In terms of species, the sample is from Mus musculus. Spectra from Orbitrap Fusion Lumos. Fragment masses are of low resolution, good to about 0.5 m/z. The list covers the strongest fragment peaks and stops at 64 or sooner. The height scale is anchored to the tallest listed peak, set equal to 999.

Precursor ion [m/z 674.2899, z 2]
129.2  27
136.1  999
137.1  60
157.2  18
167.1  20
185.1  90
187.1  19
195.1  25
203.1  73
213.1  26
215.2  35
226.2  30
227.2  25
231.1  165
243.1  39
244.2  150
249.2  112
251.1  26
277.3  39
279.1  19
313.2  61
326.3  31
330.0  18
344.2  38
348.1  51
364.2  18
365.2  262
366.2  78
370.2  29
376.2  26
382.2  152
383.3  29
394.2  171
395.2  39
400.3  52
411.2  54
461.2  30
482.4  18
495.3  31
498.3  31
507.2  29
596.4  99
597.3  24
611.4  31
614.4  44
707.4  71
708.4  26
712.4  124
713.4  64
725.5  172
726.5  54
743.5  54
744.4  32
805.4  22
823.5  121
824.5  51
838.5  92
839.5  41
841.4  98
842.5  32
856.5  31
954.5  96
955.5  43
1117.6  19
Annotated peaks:
ion	m/z
Imm-Y	136.1
b3+	394.2
b2+	231.1
y2+	244.2
y6+	712.4
y7-H2O+	823.5
y7+	841.4
y8+	954.5
a2+	203.1
y6+ isotope	713.4
y3-H3PO4+	313.2
y7-H3PO4+	743.5
y3+	411.2
y4-H3PO4+	400.3
y6-H3PO4+	614.4
y8+ isotope	955.5
b3+ isotope	395.2
y7+ isotope	842.5
y7-H3PO4+ isotope	744.4
y4+	498.3
y8-H3PO4+	856.5
y5+	611.4
y2-H2O+	226.2
b4+	507.2
y1-H2O+	129.2
b3-H2O+	376.2
b2-H2O+	213.1
Best match: DDYLETLSS[Phospho]PK - 0.99
Mods: phosphorylation on S9; Molecular formula: C55H87N12O25P; Calculated monoisotopic mass: 1346.5643 Da; Precursor error: +0.7 ppm; Bonds covered: 8 of 10; Order not fixed by the main ion series: P10-K11